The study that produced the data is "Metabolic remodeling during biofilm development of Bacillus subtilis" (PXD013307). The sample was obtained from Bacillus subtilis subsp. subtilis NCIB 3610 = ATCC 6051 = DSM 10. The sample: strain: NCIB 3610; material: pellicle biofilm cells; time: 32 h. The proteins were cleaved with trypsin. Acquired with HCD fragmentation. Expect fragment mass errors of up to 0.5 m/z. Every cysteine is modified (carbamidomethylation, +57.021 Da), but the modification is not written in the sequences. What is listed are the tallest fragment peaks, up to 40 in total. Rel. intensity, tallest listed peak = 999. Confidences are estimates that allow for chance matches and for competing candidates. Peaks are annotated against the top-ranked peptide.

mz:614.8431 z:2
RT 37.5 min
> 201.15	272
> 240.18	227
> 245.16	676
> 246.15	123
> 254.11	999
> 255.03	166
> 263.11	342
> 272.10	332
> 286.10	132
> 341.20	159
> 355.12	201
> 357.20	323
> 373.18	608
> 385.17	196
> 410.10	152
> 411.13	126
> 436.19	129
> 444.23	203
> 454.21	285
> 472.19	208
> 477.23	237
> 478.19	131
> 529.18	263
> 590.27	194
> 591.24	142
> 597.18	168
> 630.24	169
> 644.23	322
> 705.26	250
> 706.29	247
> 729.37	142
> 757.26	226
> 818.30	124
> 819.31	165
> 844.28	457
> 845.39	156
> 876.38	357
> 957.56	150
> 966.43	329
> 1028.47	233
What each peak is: b3-H2O+ = 254.11 | y2+ = 245.16 | y3+ = 373.18 | y8+ = 844.28 | b3+ = 272.10 | b10-H2O+ = 966.43 | a4+ = 357.20 | y6+ = 644.23 | b5-H2O+ or y4-H2O+ = 454.21 | b2+ = 201.15 | y5+ = 529.18 | y10+ = 1028.47 | y7+ or b8+ = 757.26 | y4+ or b5+ = 472.19 | a5+ = 444.23 | y3-H2O+ = 355.12 | b4+ = 385.17 | y8+ 13C = 845.39 | y9+ = 957.56 | a8+ = 729.37
Peptide: VTALSIDGVKPE (confident)
PTMs: none | Chemical formula: C54H93N13O19 | Error: +0.5 ppm | Source protein: Phosphate-binding protein PstS (pstS, P46338) | Location: 223-234 | Neutral mass: 1227.672 Da | Cleavage: one end was not made by the enzyme | Residues the ladder does not order: V1-T2, S5-I6, G8-V9, P11-E12